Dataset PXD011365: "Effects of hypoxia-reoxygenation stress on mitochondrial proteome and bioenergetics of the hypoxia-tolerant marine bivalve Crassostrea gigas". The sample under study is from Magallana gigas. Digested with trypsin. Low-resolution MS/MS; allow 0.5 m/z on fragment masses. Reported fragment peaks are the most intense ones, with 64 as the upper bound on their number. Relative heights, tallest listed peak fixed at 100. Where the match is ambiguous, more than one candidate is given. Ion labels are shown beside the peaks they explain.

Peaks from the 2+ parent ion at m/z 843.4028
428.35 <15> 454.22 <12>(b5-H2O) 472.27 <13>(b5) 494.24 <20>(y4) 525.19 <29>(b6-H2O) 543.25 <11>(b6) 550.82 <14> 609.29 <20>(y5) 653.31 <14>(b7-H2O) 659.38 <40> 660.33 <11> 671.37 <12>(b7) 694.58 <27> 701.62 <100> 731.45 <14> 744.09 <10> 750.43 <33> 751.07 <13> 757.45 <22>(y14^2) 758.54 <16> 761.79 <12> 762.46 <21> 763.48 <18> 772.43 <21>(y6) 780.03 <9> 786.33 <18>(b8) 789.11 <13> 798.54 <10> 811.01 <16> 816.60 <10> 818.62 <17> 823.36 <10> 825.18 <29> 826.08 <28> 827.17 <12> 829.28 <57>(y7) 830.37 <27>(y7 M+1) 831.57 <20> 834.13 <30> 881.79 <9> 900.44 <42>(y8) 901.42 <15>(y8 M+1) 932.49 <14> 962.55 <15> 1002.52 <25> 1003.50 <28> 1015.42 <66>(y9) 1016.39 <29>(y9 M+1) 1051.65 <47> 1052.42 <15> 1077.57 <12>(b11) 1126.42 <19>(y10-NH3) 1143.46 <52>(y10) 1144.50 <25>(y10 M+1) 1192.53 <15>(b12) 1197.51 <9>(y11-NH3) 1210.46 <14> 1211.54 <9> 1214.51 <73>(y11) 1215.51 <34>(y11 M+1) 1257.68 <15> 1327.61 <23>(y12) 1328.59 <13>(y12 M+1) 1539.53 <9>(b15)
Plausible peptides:
* TAGELAQDAGYDYIAK - firm
Modifications: none | Formula: C74H112N18O27 | Calculated mass: 1684.7944 Da | Error: -2.0 ppm | Share of listed intensity explained: 49% | Stretches of unproven order: T1-A2, G3-E4, Y13-A15